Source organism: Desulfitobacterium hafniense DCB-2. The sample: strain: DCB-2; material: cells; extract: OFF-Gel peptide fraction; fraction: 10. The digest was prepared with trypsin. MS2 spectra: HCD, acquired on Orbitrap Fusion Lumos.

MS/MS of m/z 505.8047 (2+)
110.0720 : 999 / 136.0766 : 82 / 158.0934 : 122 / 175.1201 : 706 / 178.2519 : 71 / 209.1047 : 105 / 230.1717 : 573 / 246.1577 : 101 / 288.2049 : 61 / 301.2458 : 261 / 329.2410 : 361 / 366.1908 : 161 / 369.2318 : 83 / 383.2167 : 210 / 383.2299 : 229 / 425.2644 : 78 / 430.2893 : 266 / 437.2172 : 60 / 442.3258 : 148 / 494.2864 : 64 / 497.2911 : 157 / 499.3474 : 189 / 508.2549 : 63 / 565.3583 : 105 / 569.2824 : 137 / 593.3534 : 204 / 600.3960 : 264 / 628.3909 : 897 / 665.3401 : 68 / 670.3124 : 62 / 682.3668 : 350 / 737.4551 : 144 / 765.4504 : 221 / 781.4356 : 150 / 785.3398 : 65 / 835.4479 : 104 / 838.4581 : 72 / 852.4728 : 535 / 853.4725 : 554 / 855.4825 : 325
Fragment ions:
Imm-H: 110.0720
y1-NH3: 158.0934
y1: 175.1201
internal HA: 209.1047
intact tag: 230.1717
y2: 246.1577
a1: 301.2458
b1: 329.2410
y3-NH3: 366.1908
y3: 383.2167
b5(2+): 383.2299
internal LGEH: 437.2172
b2: 442.3258
precursor-NH3(2+): 497.2911
b3: 499.3474
y5: 569.2824
a4: 600.3960
b4: 628.3909
y6-NH3: 665.3401
y6: 682.3668
a5: 737.4551
b5: 765.4504
Best match: [+229.1629]-VLGEHAR
Probability correct: 99%
Modifications: a TMT 6/10/11-plex tag on the N-terminus | Calculated monoisotopic mass: 1009.5872 Da | Mass error: +7.6 ppm | Explained intensity: 69% | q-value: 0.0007 | Source protein: ATP-dependent helicase/deoxyribonuclease subunit B (addB, B8FXD8) | Protein positions: 884-890 | Organism: Desulfitobacterium hafniense